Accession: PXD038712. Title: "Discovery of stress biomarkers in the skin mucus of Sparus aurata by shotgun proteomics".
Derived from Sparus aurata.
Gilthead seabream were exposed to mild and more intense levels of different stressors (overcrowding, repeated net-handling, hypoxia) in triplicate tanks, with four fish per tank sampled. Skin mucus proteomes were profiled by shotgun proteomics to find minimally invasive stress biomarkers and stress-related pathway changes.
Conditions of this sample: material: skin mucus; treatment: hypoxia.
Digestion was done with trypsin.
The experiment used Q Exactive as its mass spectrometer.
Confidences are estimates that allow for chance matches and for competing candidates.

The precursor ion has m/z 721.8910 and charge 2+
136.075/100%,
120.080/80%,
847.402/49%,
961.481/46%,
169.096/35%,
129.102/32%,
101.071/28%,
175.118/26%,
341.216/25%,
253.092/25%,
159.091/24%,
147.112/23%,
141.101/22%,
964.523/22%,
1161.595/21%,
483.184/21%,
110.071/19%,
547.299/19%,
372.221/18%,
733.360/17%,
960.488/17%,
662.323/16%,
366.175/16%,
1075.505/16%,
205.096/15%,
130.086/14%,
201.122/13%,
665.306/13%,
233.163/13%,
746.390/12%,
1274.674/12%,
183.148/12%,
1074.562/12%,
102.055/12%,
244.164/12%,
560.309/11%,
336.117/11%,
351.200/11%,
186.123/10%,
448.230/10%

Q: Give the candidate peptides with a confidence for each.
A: APLSISQWTIGNR 99%

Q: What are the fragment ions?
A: y8 (961.481) | b2 (169.096) | imm(Q) (101.071) | y1 (175.118) | imm(W) (159.091) | a2 (141.101) | y10 (1161.595) | y6 (746.390) | y11 (1274.674) | y9 (1074.562) | y5 (560.309) | b4-H2O (351.200)
Another precursor seems to contribute: FGYDINADVLC[Carbamidomethyl]R/2 at m/z 721.84, with b2 (205.096) | y3 (448.230) | b4 (483.184) | y4 (547.299) | y5 (662.323) | y6 (733.360) | y7 (847.402) | y8 (960.488)